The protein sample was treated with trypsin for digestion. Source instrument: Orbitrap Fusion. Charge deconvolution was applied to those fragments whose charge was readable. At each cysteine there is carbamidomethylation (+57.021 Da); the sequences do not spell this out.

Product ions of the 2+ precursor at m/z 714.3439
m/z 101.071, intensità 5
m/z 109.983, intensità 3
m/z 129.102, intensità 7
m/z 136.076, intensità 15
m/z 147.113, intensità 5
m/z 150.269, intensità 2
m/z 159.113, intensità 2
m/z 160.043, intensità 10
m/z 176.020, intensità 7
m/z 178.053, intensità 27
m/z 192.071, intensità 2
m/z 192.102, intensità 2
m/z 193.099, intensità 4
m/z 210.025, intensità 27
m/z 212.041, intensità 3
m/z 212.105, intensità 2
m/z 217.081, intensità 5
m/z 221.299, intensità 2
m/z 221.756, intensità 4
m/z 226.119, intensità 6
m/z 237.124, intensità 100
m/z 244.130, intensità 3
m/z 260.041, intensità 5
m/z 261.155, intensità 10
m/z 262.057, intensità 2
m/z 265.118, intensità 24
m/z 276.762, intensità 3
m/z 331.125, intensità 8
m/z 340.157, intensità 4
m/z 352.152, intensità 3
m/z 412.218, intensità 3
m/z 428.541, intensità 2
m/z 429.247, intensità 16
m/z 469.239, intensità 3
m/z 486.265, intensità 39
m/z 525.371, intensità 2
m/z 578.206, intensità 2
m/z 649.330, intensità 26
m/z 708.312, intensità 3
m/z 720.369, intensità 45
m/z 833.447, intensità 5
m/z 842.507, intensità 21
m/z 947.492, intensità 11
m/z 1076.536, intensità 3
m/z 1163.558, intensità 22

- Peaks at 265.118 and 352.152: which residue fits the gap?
  Spacing 87.034 -> serine (S), residue mass 87.032.

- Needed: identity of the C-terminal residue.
  K = lysine.

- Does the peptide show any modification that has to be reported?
  Nope.

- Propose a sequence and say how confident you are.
  TYSENIAYGPANK, 0.99

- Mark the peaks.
  y1-H2O 129.102; imm Y 136.076; y1 147.113; SE internal 217.081; GPA internal 226.119; a2 237.124; y2-NH3 244.130; y2 261.155; b2 265.118; SEN internal 331.125; b3 352.152; y4-NH3 412.218; y4 429.247; y5-NH3 469.239; y5 486.265; b5-NH3 578.206; y6 649.330; b6 708.312; y7 720.369; y8 833.447; y9 947.492; y10 1076.536; y11 1163.558

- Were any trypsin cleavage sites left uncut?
  No missed cleavages.

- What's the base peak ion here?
  Identity of m/z 237.124: a2 - the first 2 residues (TY), charge 1+, minus CO.